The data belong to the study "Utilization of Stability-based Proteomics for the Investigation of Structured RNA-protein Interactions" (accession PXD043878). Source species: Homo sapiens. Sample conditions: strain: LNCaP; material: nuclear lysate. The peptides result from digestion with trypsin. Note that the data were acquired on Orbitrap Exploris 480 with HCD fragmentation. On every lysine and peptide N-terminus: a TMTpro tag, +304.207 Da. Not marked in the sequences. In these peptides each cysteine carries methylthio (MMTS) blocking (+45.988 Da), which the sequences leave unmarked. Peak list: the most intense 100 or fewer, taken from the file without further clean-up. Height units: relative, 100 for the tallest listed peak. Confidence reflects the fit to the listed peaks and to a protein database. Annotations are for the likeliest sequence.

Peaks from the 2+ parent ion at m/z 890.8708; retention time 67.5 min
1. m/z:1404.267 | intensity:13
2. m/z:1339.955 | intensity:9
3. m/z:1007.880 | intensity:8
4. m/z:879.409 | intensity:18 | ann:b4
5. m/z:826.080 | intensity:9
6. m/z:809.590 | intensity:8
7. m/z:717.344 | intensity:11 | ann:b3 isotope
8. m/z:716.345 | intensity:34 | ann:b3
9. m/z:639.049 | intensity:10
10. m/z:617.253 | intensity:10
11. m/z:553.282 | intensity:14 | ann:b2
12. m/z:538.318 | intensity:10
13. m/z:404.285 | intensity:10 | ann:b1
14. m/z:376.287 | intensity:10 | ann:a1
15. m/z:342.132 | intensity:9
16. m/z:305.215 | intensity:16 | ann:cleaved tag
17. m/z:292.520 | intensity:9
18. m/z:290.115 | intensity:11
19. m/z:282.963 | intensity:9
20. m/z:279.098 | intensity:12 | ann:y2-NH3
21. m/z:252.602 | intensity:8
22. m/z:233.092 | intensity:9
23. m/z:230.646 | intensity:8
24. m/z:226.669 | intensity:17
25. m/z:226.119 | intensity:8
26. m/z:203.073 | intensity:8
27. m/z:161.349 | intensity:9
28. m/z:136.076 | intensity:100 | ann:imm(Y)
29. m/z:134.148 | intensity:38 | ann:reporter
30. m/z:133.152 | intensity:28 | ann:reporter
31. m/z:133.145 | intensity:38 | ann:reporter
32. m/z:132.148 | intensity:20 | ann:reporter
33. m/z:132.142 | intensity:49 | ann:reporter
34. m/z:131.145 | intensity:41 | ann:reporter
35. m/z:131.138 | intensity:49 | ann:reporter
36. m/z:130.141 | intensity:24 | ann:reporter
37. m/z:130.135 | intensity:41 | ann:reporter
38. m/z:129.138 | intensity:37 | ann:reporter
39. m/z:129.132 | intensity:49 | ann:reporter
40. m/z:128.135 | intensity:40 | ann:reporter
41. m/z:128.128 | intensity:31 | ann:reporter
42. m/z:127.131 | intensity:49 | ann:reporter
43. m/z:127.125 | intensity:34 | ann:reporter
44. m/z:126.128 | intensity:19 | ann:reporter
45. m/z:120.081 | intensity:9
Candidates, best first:
1) VCYYYDGDVGNY (50%)
2) another sequence or form (50%)
Measured neutral mass: 1779.727 Da